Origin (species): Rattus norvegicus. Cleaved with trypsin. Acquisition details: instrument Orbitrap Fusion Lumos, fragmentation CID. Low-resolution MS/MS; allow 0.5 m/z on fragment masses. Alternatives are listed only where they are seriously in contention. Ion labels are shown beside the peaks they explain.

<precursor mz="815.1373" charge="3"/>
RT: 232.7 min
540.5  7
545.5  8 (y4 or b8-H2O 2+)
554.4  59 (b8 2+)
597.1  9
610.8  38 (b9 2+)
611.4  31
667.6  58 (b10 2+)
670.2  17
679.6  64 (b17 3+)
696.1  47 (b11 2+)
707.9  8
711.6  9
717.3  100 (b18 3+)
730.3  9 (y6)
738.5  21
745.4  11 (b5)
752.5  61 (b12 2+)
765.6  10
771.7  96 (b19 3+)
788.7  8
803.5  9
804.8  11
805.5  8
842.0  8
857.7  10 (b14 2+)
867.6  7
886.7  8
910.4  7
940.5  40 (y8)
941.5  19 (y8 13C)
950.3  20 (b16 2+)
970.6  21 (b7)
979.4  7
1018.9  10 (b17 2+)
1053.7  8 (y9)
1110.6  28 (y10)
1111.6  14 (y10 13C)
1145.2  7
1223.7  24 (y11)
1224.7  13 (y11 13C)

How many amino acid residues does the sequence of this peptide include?
Length: 20 residues.

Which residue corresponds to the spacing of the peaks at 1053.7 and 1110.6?
The residue mass of glycine (G) is 57.0, which matches the gap of 56.9.

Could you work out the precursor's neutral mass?
Subtract 1.00728 from the m/z and multiply the result by 3: 2442.390 Da.

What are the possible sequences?
1. (+229.16)-FALPSPQHILGLPIGQHIYL | 0.99

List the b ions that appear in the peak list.
b5, b7, b8, b9, b10, b11, b12, b14, b16, b17, b18 and b19.

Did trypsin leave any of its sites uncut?
No.

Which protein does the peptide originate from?
NADH-cytochrome b5 reductase 3 (Cyb5r3, P20070), residues 62 to 81.